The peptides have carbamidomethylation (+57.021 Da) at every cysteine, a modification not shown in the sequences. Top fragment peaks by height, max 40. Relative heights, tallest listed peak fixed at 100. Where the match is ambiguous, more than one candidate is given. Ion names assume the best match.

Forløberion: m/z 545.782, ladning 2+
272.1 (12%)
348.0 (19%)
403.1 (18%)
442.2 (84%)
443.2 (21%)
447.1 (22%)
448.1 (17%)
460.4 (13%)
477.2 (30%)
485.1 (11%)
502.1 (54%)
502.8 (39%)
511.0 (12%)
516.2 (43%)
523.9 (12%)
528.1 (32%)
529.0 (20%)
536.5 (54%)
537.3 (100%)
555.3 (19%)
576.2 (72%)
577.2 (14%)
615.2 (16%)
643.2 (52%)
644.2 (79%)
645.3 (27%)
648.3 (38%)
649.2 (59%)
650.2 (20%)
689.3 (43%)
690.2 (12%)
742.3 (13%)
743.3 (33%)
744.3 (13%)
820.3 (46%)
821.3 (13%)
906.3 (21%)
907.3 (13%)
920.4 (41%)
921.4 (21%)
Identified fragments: 403.1: y7^2 | 442.2: y4 | 443.2: y4 13C | 536.5: parent-H2O^2 | 555.3: y5 | 649.2: b6 | 650.2: b6 13C | 920.4: y8 | 921.4: y8 13C
Peptide: AVDSM[Dioxidation]IPIGR, 40%

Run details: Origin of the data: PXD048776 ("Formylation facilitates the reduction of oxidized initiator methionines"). Material from Escherichia coli was analysed. Sample details: method: C18 nanoLC, Orbitrap Fusion Lumos, positive mode, DDA CID. The proteins underwent trypsin digestion. The fragmentation method was CID. Fragment masses are of low resolution, good to about 0.5 m/z.